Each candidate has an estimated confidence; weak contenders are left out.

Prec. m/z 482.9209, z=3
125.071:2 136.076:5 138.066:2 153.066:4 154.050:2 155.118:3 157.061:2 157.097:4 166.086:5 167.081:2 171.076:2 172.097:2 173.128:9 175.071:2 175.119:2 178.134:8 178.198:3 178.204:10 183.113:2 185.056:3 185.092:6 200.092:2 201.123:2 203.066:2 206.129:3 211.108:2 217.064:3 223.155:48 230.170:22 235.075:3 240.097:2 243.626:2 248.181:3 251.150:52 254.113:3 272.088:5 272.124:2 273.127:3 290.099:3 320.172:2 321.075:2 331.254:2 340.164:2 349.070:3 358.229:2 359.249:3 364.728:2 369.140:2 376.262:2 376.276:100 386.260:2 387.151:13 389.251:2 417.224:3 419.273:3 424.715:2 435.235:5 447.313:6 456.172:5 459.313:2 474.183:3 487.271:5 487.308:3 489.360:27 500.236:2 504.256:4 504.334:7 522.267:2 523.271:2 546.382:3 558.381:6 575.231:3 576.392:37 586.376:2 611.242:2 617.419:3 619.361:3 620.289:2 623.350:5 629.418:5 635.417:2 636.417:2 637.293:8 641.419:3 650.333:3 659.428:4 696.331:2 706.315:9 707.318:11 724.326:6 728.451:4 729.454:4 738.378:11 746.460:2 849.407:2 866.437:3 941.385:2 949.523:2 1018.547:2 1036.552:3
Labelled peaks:
y1 +K[TMT6plex] 376.276
y2 +L 489.360
y3 +S 576.392
b2 +HL 251.150
b4 +PS 435.235
b5 +S 522.267
b6 +D 637.293
b7 +S 724.326
y1-NH3 359.249
y3-H2O 558.381
y4-CH4SO 659.428
y5-CH4SO 746.460
b4-H2O 417.224
b5-H2O 504.256
b7-H2O 706.315
a2 223.155
a7 696.331
SS-H2O internal 157.061
PS-CO internal 157.097
PS-H2O internal 167.081
SL-CO internal 173.128
SS internal 175.071
SL-H2O internal 183.113
SD-H2O internal 185.056
PS internal 185.092
SL internal 201.123
SD internal 203.066
SM[Oxidation]-H2O internal 217.064
SM[Oxidation] internal 235.075
PSS-H2O internal 254.113
SSD-H2O internal 272.088
PSS internal 272.124
SSD internal 290.099
PSSD internal 387.151
PSSDS internal 474.183
intact tag 230.170
Ranking: {"HLPSSDSM[Oxidation]SLK[TMT6plex]": 0.99}
Chemical formula: C58[13C]4H104N15[15N]O21S; Monoisotopic mass: 1445.7387 Da; Share of listed intensity explained: 66%; Bond coverage: 8 of 10; Protein: Signal recognition particle subunit SRP72 (Srp72, F8VQC1); Location: 505-515; Measured neutral mass: 1445.741 Da; Order not fixed by the main ion series: H1-L2, P3-S4

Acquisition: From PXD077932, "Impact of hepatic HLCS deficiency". The sample was prepared from Mus musculus. Experimental condition: run type: fraction series; material: liver; genotype: Hlcs floxed; time: 24 h fasted; tmt mix: eGFP-injected control and iCre-injected Hlcs liver knockout; fraction: 23. Proteins were subjected to digestion with trypsin. Note that the data were acquired on Orbitrap Fusion Lumos with HCD fragmentation.